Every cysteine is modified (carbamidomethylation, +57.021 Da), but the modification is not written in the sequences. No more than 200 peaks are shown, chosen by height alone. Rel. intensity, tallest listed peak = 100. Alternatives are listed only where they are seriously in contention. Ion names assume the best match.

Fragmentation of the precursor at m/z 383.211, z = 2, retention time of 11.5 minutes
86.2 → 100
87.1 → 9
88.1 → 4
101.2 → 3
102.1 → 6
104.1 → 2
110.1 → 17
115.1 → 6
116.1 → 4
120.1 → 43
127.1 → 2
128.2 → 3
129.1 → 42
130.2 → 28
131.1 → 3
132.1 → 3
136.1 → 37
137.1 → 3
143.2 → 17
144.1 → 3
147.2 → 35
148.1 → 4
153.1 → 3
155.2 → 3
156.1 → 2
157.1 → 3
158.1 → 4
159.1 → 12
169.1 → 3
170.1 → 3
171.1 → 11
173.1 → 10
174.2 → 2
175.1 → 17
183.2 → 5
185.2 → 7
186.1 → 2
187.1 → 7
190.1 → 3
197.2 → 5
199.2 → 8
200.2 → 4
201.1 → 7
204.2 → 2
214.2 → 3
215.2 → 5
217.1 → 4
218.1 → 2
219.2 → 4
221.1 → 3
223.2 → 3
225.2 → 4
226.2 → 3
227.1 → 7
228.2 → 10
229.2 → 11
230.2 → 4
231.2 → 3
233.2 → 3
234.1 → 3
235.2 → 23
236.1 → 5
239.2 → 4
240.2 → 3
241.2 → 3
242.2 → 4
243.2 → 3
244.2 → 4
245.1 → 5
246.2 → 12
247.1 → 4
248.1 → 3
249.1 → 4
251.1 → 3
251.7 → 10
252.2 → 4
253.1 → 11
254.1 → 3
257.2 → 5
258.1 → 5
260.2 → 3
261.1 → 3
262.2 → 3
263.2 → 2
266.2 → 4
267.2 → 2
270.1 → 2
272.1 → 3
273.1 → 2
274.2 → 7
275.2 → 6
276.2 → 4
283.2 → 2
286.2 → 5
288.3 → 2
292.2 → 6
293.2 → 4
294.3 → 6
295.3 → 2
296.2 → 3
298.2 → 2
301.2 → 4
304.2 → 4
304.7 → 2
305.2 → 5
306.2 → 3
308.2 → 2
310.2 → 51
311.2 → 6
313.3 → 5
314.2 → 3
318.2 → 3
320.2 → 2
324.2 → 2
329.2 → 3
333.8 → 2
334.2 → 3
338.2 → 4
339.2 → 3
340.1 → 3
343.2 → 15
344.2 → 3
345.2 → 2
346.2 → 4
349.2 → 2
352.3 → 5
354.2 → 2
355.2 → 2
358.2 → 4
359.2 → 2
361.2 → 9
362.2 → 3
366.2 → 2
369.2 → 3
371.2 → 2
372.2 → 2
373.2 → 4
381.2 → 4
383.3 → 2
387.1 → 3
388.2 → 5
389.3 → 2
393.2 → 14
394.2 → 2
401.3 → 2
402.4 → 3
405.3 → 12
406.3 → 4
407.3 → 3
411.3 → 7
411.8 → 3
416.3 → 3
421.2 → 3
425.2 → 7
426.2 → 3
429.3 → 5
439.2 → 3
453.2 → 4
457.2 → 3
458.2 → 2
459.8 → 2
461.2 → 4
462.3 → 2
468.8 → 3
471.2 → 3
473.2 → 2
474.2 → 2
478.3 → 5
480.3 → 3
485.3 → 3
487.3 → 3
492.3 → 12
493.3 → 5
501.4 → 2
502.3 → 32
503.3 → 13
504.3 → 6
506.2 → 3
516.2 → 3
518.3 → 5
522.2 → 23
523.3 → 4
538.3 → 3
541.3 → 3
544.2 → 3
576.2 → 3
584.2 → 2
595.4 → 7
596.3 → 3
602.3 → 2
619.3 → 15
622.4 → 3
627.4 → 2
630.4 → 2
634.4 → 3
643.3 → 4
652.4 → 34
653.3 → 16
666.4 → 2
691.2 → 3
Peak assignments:
y1-H2O: 129.1
imm. Y: 136.1
a2: 143.2
y1: 147.2
b2: 171.1
b3: 228.2
y2: 310.2
b6: 619.3
y6: 652.4
y6 iso1: 653.3
Call: IGGLDYK
Certainty: very strong
Share of listed intensity explained: 21% | Bonds covered: 5 of 6 | Protein match: Uncharacterized protein (Nmar_1550, A9A5W8) | Protein positions: 101-107 | Measured neutral mass: 764.407 Da | Order not fixed by the main ion series: L4-D5

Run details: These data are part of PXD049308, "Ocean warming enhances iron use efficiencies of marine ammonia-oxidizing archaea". The material is from Nitrosopumilus maritimus SCM1. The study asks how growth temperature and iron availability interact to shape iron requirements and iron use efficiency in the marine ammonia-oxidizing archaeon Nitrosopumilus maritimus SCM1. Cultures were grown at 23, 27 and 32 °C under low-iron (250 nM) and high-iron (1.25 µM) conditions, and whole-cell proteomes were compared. Mid-exponential cells; proteins extracted by modified bead-beating method, trypsin digested; LC-MS/MS on Dionex nanoLC coupled to Thermo Orbitrap Fusion. Sample conditions: strain: SCM1; material: whole cells; medium: trace metal clean medium with 1 mM ammonia. Peptides were produced with trypsin as the protease. MS instrument: Orbitrap Fusion. Fragments were measured at unit resolution, so match them within 0.5 m/z.